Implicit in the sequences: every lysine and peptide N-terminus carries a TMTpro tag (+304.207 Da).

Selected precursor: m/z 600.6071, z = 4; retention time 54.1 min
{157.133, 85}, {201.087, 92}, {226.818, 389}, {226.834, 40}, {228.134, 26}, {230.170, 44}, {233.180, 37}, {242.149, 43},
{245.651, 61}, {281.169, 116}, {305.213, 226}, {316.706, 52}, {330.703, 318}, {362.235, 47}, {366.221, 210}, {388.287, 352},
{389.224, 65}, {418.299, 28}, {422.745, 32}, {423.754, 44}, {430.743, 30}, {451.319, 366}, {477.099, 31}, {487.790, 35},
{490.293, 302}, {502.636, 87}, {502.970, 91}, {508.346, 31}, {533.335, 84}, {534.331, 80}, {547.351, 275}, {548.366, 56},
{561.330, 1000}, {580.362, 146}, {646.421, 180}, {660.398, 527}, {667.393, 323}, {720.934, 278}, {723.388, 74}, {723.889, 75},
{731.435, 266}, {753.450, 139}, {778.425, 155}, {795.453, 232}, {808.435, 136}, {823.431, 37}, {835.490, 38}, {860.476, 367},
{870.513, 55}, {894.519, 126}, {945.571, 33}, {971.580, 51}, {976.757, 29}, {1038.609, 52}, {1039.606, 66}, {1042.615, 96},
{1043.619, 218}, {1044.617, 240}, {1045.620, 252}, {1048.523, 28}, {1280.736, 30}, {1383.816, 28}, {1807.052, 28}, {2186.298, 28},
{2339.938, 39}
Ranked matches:
1. GQAVAEVNKVQSEK [0.99]
Precursor mass error: -0.4 ppm; Bonds covered: 12 of 13; From protein: Pyruvate, phosphate dikinase (ppdK, Q6MNT6); Location: 745-758; Organism: Bdellovibrio bacteriovorus; Neutral mass: 2398.399 Da
Matched peaks:
  201.087 internal-AE
  228.134 internal-VQ
  242.149 internal-AVA
  305.213 whole tag
  362.235 b1
  389.224 y4-H2O++
  451.319 y1
  490.293 b2
  533.335 a3
  547.351 internal-NK
  561.330 b3
  580.362 y2
  646.421 internal-VNK
  660.398 b4
  667.393 y3
  720.934 y7++
  731.435 b5
  753.450 b9++
  778.425 y4-NH3
  795.453 y4
  860.476 b6
  870.513 y10++
  894.519 y5

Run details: Taxonomy: Bdellovibrio bacteriovorus HD100. Experimental condition: strain: HD100 and K-12 MG1655; material: cell pellet; genotype: wild type; medium: Ca/HEPES buffer. The digestion used trypsin. Instrument of acquisition: Orbitrap Fusion Lumos.